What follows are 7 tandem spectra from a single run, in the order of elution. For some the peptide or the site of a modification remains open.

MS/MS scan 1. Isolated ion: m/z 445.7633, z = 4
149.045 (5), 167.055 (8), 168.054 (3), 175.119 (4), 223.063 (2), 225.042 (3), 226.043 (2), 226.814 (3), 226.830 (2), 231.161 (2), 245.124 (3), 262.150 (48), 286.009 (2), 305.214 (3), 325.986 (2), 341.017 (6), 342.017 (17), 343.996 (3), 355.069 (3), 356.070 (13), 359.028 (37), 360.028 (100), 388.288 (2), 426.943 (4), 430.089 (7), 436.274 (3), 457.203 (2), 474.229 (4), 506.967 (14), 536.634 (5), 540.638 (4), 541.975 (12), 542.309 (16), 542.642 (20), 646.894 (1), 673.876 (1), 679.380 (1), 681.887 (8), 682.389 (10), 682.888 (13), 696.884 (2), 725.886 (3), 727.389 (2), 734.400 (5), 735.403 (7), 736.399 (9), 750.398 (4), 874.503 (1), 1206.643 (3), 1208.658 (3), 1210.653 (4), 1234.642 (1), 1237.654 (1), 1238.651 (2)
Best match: [TMTpro]-RLEGNK[TMTpro]PDSR (fairly high)
Chemical formula: C63[13C]14H132N20[15N]4O23
Monoisotopic mass: 1779.0248 Da
Order not shown by the fragments: E3-N5, P7-D8
Labelled peaks: y1 +R 175.119, y2 +S 262.150, y4 +PD 474.229, y8 1206.643, b1++ +[TMTpro]-R 231.161, b5 874.503, b6+++ +K[TMTpro] 436.274, b8+++ +PD 506.967, y2-NH3 245.124, y4-NH3 457.203, intact tag 305.214

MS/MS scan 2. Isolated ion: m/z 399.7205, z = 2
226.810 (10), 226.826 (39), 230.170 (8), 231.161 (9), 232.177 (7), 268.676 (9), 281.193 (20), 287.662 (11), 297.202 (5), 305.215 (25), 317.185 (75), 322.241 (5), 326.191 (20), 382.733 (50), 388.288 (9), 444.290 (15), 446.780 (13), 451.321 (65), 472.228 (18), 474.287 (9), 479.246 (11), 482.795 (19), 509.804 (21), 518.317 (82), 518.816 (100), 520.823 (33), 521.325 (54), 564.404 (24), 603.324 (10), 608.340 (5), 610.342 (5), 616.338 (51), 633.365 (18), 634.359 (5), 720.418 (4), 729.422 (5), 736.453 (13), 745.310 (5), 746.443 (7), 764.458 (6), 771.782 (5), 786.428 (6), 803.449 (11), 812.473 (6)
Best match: unknown

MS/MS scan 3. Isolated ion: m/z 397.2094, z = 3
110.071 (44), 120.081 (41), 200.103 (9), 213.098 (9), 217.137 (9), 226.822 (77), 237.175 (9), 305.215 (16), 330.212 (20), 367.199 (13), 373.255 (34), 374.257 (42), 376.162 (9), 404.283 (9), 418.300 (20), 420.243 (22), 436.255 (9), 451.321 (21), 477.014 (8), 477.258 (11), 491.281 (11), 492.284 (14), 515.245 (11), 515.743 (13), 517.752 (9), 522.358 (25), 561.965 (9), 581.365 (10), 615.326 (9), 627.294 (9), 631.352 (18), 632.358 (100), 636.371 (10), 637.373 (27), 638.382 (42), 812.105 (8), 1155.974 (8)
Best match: unassigned

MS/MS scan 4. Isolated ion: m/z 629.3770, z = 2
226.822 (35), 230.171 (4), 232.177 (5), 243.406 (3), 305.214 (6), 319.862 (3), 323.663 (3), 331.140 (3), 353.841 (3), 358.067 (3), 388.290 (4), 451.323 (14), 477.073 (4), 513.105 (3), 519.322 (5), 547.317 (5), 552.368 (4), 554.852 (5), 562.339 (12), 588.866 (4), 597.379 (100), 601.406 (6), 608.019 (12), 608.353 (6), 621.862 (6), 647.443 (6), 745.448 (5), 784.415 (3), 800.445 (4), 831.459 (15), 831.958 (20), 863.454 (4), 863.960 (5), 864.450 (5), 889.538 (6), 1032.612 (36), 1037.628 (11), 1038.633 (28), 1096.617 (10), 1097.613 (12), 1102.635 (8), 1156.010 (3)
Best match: no peptide assigned

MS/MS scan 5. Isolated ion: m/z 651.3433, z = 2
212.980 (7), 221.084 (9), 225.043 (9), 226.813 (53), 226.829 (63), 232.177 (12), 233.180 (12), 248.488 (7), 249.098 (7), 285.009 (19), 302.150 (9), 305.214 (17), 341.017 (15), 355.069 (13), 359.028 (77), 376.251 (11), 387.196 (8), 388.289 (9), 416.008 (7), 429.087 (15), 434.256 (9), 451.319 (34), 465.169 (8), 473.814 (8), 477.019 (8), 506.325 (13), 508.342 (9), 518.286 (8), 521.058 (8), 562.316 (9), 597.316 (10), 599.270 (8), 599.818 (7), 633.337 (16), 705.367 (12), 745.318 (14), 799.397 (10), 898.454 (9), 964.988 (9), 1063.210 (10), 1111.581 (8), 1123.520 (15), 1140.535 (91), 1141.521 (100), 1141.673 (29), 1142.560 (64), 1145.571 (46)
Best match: unknown

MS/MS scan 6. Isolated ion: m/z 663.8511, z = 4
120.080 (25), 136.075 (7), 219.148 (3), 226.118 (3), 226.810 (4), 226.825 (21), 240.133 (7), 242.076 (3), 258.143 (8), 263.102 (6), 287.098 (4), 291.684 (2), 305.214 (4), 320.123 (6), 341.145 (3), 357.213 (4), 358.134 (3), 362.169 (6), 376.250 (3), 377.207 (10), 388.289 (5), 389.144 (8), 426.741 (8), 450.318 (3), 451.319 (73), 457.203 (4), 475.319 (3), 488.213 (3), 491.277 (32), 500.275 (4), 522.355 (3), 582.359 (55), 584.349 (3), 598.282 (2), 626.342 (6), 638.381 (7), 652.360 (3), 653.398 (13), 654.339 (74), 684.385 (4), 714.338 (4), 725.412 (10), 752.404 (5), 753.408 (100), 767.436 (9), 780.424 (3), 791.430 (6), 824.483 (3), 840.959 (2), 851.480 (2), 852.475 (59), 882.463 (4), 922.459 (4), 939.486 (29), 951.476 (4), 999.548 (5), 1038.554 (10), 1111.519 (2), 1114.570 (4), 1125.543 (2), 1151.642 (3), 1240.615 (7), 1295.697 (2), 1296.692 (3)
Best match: no confident match

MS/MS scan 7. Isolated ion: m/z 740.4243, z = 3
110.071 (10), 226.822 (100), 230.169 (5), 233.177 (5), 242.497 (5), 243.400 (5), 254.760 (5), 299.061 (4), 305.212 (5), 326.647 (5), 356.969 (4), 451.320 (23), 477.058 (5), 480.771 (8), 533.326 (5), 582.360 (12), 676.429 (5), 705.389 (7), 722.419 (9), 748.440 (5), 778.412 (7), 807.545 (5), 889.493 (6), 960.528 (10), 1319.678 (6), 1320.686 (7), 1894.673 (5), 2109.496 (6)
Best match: unidentified

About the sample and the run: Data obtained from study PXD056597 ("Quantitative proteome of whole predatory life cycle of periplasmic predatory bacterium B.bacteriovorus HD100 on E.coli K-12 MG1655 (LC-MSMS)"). Sample species: Bdellovibrio bacteriovorus HD100. Conditions of this sample: strain: HD100 and K-12 MG1655; material: cell pellet; genotype: wild type; medium: Ca/HEPES buffer. The digest was prepared with trypsin. MS used: Orbitrap Fusion Lumos.